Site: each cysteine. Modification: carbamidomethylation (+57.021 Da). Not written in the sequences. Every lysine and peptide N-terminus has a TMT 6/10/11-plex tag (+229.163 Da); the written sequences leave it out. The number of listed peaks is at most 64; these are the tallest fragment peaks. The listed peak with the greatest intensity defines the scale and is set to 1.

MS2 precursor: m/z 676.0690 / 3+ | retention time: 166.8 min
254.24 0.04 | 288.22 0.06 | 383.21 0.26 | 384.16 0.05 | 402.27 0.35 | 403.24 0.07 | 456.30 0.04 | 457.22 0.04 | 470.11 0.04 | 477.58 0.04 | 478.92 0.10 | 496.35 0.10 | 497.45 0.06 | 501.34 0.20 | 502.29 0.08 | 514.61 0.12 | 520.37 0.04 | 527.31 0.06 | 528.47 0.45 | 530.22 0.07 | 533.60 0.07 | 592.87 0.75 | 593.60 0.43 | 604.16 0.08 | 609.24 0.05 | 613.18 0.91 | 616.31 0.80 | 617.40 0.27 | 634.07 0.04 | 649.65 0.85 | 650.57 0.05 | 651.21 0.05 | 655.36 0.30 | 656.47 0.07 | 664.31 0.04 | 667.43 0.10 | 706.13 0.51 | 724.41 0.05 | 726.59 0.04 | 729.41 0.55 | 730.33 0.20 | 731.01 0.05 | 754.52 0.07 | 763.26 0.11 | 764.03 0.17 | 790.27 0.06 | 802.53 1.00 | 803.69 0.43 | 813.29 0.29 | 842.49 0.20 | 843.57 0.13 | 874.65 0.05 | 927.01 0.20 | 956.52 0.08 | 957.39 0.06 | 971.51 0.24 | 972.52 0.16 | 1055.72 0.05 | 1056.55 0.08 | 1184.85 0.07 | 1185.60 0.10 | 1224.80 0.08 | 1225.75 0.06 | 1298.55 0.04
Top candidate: LIAQFPGVELLDVNLR - high
Modifications: only the fixed ones; Error: +1.3 ppm; Intensity explained: 79%; Cleavages seen: 12 of 15; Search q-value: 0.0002; Source protein: Uncharacterized protein (PAPYR_6607, A0ABQ8UET5); Residues the ladder does not order: L1-I2, A3-Q4, P6-G7
Explained peaks:
y2+	288.22
y3+	402.27
y3+ M+1	403.24
b2+	456.30
b7++	478.92
y4+	501.34
y4+ M+1	502.29
b8++	528.47
b9++	592.87
y11++	613.18
y5+	616.31
y5+ M+1	617.40
b10++	649.65
b4+	655.36
b4+ M+1	656.47
b11++	706.13
y6+	729.41
y6+ M+1	730.33
b12-H2O++	754.52
b12++	763.26
b5+	802.53
b5+ M+1	803.69
b13++	813.29
y7+	842.49
y7+ M+1	843.57
b15++	927.01
b7+	956.52
y8+	971.51
y8+ M+1	972.52
b8+	1055.72
y11+	1224.80
y11+ M+1	1225.75

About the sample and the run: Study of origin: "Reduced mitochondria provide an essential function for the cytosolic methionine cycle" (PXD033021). The sample under study is from Paratrimastix pyriformis. Sample details: material: cells; tmt channels: differential centrifugation subcellular fractions (LOPIT). The peptides result from digestion with trypsin. Fragment spectra were generated by CID and measured on Orbitrap Fusion. Fragment tolerance: 0.5 m/z.